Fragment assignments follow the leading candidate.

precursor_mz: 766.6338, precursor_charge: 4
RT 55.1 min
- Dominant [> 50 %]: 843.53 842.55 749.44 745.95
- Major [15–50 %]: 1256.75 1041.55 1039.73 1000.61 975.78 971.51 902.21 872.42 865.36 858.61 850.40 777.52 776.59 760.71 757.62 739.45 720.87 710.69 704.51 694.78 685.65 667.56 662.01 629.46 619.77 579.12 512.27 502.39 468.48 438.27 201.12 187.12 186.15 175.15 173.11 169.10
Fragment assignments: y(1) (175.15), y(7) (842.55), y(9) (1041.55), y(11) (1256.75), y(12)²⁺ (685.65), y(13)²⁺ (720.87), y(15)²⁺ (858.61), y(16)²⁺ (902.21), y(17)²⁺ (975.78), y(18)²⁺ (1039.73), b(2) (201.12), b(8) (872.42), b(13)-H2O²⁺ (739.45), a(2) (173.11), y(7) isotope (843.53)
What it could be:
- AEGENKDQNQFSFQALSQAKPEVTLQR, probability 0.99
Calculated mass: 3062.5057 Da
Precursor mass error: +0.1 ppm
Bond coverage: 12 of 26
Organism: Mus musculus
Neutral mass: 3062.506 Da

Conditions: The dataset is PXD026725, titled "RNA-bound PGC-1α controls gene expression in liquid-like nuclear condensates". Biological source: Mus musculus. The study asks how the C-terminal domain of the transcriptional coactivator PGC-1α binds RNA and assembles protein complexes in muscle cells. Recombinant His-tagged PGC-1α CTD was used to pull down interacting proteins from C2C12 myotube nuclear extracts, with or without RNase treatment, against no-bait controls; TMT proteomics was also performed. Proteins were cut into peptides with trypsin. Expect fragment mass errors of up to 0.5 m/z.